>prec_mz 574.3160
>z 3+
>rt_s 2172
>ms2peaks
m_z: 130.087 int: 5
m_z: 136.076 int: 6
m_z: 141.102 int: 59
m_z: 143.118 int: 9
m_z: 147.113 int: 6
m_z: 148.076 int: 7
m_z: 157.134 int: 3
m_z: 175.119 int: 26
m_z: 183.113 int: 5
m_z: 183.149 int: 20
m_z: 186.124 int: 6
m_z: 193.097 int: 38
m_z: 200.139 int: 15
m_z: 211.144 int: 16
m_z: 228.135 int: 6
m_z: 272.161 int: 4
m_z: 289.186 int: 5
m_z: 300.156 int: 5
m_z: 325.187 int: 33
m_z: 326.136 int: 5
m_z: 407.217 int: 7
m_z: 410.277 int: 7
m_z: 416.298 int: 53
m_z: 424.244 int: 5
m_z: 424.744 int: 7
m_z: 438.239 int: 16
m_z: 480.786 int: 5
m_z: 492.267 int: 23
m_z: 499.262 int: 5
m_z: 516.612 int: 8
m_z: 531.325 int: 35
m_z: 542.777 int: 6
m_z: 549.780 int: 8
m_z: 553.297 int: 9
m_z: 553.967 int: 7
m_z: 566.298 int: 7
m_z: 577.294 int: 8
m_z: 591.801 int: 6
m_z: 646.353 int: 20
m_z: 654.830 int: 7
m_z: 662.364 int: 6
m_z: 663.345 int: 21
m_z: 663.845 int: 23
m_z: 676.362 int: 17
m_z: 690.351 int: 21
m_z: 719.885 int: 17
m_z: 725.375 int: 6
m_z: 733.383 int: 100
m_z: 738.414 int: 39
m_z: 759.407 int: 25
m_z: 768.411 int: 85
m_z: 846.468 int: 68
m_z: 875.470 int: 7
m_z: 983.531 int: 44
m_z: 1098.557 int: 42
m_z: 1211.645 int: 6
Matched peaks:
- 175.119: y_1
- 416.298: y_3
- 531.325: y_4
- 646.353: y_5
- 733.383: y_6
- 846.468: y_7
- 983.531: y_8
- 492.267: y_8++
- 1098.557: y_9
- 549.780: y_9++
- 1211.645: y_10
- 663.345: y_11++
- 719.885: y_12++
- 768.411: y_13++
- 186.124: b_1
- 738.414: b_6
- 875.470: b_7
- 438.239: b_7++
- 200.139: y_3-NH3++
- 654.830: y_11-NH3++
- 759.407: y_13-H2O++
- 183.149: PL-CO internal
- 211.144: PL internal
- 228.135: LN internal
- 325.187: PLN internal
- 553.297: PLNID internal
- 663.845: y_11++ isotope
Candidate sequences:
* [+57.0215]-KPLNIDHLSDDKLR: 80%
* K[+57.0215]PLNIDHLSDDKLR: 10%
The peaks do not settle the modification site.
Protein's organism: Mus musculus
Measured neutral mass: 1719.926 Da

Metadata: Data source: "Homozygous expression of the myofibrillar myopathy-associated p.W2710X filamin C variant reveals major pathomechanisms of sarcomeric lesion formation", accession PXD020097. Taxon: Mus musculus. Recorded for this sample: material: soleus muscle fiber sarcoplasm, laser-microdissected; extract: tryptic digest. The peptides result from digestion with trypsin. Analysis was carried out on Q Exactive.